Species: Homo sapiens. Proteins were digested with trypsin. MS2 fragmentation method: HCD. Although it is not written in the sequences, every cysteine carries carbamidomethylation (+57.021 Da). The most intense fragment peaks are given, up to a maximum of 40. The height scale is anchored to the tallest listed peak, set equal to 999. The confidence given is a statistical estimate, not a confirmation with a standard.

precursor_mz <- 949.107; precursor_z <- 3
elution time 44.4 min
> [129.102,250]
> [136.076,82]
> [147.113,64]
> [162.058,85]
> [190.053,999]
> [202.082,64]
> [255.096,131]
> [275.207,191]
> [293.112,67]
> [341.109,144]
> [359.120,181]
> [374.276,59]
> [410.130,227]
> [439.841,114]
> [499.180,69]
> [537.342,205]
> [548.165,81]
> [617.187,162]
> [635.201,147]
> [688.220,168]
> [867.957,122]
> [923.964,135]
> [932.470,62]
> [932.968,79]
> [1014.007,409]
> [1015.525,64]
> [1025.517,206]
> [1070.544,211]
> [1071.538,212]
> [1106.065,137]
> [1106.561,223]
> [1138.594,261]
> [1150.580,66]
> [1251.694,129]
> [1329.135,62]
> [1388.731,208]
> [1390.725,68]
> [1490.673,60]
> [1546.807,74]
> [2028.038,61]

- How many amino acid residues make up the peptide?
  24 residues.

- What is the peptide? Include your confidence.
  (+42.01)-M(+15.99)EDNSALYESTSAHIIEETEYVKK - very strong, 99%

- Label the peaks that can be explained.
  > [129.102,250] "y1-H2O"
> [136.076,82] "immonium Y"
> [147.113,64] "y1"
> [162.058,85] "a1"
> [190.053,999] "b1"
> [202.082,64] "int. NS"
> [255.096,131] "b2-CH4SO"
> [275.207,191] "y2"
> [293.112,67] "int. YE"
> [341.109,144] "int. EDN-H2O"
> [359.120,181] "int. EDN"
> [374.276,59] "y3"
> [410.130,227] "none"
> [439.841,114] "none"
> [499.180,69] "none"
> [537.342,205] "y4"
> [548.165,81] "b4"
> [617.187,162] "b5-H2O"
> [635.201,147] "b5"
> [688.220,168] "b6-H2O"
> [867.957,122] "y15(2+)"
> [923.964,135] "y16-NH3(2+)"
> [932.470,62] "y16(2+)"
> [932.968,79] "y16(2+)+i"
> [1014.007,409] "y17(2+)"
> [1015.525,64] "none"
> [1025.517,206] "y8"
> [1070.544,211] "y18(2+)"
> [1071.538,212] "none"
> [1106.065,137] "y19(2+)"
> [1106.561,223] "y19(2+)+i"
> [1138.594,261] "y9"
> [1150.580,66] "none"
> [1251.694,129] "y10"
> [1329.135,62] "none"
> [1388.731,208] "y11"
> [1390.725,68] "none"
> [1490.673,60] "none"
> [1546.807,74] "y13"
> [2028.038,61] "none"